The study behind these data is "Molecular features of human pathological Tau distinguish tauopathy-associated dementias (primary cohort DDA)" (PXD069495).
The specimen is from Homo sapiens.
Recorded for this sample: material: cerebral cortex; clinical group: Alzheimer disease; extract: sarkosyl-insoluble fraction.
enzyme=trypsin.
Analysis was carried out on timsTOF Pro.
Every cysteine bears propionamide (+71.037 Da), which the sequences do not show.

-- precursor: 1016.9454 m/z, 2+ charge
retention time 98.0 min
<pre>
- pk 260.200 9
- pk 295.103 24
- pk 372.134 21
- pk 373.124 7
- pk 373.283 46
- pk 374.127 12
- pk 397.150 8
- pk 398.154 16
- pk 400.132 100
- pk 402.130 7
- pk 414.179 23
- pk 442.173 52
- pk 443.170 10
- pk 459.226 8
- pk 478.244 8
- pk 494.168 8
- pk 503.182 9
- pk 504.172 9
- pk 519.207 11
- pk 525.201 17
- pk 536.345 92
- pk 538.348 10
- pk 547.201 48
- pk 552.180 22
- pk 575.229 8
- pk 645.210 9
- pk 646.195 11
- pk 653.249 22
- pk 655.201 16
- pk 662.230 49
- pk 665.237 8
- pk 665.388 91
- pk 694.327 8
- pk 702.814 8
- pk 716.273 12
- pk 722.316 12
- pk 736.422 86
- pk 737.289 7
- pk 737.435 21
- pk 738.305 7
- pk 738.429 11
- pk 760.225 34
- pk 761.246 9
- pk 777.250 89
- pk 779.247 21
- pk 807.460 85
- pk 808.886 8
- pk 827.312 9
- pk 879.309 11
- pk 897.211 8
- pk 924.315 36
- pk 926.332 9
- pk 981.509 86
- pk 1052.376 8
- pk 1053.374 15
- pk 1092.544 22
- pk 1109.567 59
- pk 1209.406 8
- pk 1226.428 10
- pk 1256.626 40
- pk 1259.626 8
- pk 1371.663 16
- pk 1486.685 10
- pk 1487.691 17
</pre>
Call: (pyro)-QNCFDDFQCAAEYLIK, probability 0.99
Mods: cyclisation to pyroglutamate on the N-terminus
Elemental formula: C90H129N21O29S2
Calculated mass: 2031.8706 Da
Matched intensity: 70%
Cleavages seen: 12 of 15
Observed mass: 2031.876 Da
Order not shown by the fragments: Q1-C3, I15-K16
Peak assignments:
y2: 260.200
y3: 373.283
y4: 536.345
y5: 665.388
y6: 736.422
y7: 807.460
y8: 981.509
y9: 1109.567
y10: 1256.626
y11: 1371.663
y12: 1486.685
b3: 400.132
b4: 547.201
b5: 662.230
b6: 777.250
b7: 924.315
b8: 1052.376
b9: 1226.428
y9-NH3: 1092.544
b6-NH3: 760.225
b9-NH3: 1209.406
a3: 372.134
internal FDDF: 525.201
internal CFDD: 552.180
y12 13C: 1487.691